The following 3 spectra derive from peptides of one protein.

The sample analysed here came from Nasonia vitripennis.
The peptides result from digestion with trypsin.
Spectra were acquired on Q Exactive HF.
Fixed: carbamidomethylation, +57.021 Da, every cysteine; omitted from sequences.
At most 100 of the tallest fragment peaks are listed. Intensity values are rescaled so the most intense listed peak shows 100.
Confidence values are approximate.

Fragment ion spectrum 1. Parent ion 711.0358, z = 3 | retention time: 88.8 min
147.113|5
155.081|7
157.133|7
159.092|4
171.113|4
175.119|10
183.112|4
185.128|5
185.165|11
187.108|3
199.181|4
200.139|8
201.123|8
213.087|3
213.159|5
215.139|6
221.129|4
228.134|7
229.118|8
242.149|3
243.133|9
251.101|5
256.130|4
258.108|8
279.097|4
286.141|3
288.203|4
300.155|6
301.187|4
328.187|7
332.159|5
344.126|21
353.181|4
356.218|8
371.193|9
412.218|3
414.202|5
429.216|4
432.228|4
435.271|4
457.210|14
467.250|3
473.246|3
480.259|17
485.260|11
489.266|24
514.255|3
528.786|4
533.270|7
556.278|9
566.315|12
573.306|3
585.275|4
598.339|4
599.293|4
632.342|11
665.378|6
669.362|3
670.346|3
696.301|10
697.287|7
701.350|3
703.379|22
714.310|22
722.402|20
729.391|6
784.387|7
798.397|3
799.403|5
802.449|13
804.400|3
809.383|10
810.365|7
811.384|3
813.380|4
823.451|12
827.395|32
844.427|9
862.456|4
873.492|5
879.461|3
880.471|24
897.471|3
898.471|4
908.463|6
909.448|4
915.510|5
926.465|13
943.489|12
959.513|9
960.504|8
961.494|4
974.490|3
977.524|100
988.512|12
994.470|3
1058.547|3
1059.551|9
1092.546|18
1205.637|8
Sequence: QELPMDLVLDPGTGVMFIR, probability 0.99
Peak assignments:
155.081,int(PG)
175.119,y1
185.165,int(LV-CO)
201.123,int(DL-CO)
213.087,int(DP)
213.159,int(LV)
215.139,int(EL-CO)
229.118,int(DL)
243.133,int(EL)
256.130,int(PGT)
258.108,b2
288.203,y2
328.187,int(DLV)
344.126,int(PMD)
353.181,b3-H2O
371.193,b3
412.218,int(PGTGV)
432.228,y8-NH3(2+)
435.271,y3
457.210,int(LPMD)
480.259,y9-H2O(2+)
489.266,y9(2+)
556.278,int(PMDLV)
566.315,y4
599.293,b5
665.378,y5
669.362,int(PMDLVL)
696.301,b6-H2O
697.287,b6-NH3
714.310,b6
722.402,y6
799.403,a7
809.383,b7-H2O
810.365,b7-NH3
823.451,y7
827.395,b7
862.456,y8-H2O
880.471,y8
898.471,a8
908.463,b8-H2O
909.448,b8-NH3
926.465,b8
959.513,y9-H2O
960.504,y9-NH3
977.524,y9
1092.546,y10
1205.637,y11

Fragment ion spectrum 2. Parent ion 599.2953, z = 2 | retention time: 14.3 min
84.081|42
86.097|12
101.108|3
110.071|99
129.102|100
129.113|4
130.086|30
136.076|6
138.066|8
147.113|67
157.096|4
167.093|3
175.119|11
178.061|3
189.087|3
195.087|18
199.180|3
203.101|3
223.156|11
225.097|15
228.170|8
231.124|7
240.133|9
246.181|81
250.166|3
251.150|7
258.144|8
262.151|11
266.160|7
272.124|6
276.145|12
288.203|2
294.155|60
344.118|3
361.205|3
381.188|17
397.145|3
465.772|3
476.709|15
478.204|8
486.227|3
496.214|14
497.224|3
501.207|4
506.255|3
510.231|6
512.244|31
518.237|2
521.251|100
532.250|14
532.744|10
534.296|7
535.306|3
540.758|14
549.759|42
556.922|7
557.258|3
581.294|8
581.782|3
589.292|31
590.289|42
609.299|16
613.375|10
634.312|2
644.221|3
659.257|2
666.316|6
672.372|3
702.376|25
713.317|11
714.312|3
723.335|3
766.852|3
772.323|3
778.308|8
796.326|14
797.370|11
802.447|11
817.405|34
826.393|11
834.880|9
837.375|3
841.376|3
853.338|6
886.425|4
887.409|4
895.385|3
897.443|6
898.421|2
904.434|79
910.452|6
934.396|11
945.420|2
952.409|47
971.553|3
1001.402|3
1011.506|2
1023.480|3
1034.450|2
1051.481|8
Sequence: VGHSDLGGNDVK, probability 0.99
Peak assignments:
84.081,K-NH3 immonium
86.097,L/I immonium
101.108,K immonium
110.071,H immonium
129.102,a2
130.086,y1-NH3
147.113,y1
157.096,b2
167.093,int(GH-CO)
195.087,int(GH)
225.097,int(HS)
228.170,y2-H2O
246.181,y2
266.160,a3
276.145,b3-H2O
294.155,b3
344.118,int(GGND)
361.205,y3
381.188,b4
397.145,int(GHSD)
476.709,b10(2+)
478.204,b5-H2O
496.214,b5
512.244,y10-H2O(2+)
521.251,y10(2+)
540.758,y11-H2O(2+)
549.759,y11(2+)
589.292,y6
590.289,prec-H2O(2+)
609.299,b6
666.316,b7
702.376,y7
723.335,b8
817.405,y8
837.375,b9
886.425,y9-H2O
887.409,y9-NH3
904.434,y9
934.396,b10-H2O
952.409,b10
1023.480,y10-H2O
1034.450,b11-NH3
1051.481,b11
Likely interfering peptide: KHEDFDKAINGHEEK [z=3] - b4 510.231, y6 713.317, b6 772.323, y8 897.443

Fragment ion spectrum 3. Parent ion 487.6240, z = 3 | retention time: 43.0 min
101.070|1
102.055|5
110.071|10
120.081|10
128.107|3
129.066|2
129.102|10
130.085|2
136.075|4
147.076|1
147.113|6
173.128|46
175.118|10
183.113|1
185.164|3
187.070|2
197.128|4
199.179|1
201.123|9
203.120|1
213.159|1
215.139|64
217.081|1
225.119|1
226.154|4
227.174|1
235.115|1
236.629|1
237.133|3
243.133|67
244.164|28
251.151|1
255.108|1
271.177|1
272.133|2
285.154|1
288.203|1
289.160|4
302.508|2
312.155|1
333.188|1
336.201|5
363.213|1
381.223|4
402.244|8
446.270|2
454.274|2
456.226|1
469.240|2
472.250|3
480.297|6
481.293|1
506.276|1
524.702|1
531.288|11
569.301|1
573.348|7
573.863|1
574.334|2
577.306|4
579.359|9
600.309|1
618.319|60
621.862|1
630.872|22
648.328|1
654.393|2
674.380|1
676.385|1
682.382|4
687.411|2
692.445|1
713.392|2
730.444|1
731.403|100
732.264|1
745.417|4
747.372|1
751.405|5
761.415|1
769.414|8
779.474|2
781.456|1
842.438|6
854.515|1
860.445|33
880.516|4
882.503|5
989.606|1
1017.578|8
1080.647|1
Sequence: SIDRPLSLVVHPK, probability 0.99
Peak assignments:
110.071,H immonium
129.102,y1-H2O
130.085,y1-NH3
147.113,y1
173.128,a2
183.113,b2-H2O
201.123,b2
226.154,y2-H2O
236.629,b4(2+)
244.164,y2
285.154,b5(2+)
333.188,b6-NH3(2+)
336.201,int(VVH)
363.213,y3-H2O
381.223,y3
454.274,int(RPLS)
472.250,b4
480.297,y4
569.301,b5
579.359,y5
621.862,y11-H2O(2+)
630.872,y11(2+)
654.393,a6
682.382,b6
687.411,y12(2+)
692.445,y6
751.405,b7-H2O
769.414,b7
779.474,y7
882.503,b8
989.606,y9
1080.647,b10

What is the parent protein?
Uncharacterized protein (A0A7M7GLF6).

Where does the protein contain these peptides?
QELPMDLVLDPGTGVMFIR (231-249), SIDRPLSLVVHPK (575-587), VGHSDLGGNDVK (647-658).

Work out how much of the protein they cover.
Out of 771 residues, 44; that is 6%.